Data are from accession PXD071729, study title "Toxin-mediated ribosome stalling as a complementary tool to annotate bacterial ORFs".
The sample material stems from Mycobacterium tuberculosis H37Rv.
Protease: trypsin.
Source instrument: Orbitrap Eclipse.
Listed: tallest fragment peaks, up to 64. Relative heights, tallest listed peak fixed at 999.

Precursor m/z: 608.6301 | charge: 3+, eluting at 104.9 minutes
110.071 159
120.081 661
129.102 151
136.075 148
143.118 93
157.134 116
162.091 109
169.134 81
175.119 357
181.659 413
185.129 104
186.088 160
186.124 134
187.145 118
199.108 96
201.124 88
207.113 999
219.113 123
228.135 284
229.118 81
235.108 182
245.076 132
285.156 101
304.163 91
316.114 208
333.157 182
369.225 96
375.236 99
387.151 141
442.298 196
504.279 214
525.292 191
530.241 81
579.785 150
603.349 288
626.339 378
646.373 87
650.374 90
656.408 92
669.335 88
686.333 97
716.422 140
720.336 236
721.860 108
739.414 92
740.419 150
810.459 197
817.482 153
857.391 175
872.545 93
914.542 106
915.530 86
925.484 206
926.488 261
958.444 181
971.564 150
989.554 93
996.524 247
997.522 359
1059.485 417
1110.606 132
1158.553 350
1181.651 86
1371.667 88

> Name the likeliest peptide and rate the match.
SFFANVVTTHTWEER, near certain, 99%

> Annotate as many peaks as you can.
175.119 (y1) | 304.163 (y2) | 720.336 (y5) | 857.391 (y6) | 958.444 (y7) | 1059.485 (y8) | 530.241 (y8++) | 1158.553 (y9) | 579.785 (y9++) | 1371.667 (y11) | 686.333 (y11++) | 721.860 (y12++) | 235.108 (b2) | 207.113 (a2) | 285.156 (internal-ANV) | 333.157 (internal-FAN) | 110.071 (imm H) | 120.081 (imm F)
Likely interfering peptide: GGLVDEAALADAITGGHVR/3 at m/z 607.99, with 228.135 (b3) | 525.292 (y5) | 626.339 (y6) | 810.459 (y8) | 925.484 (y9) | 996.524 (y10)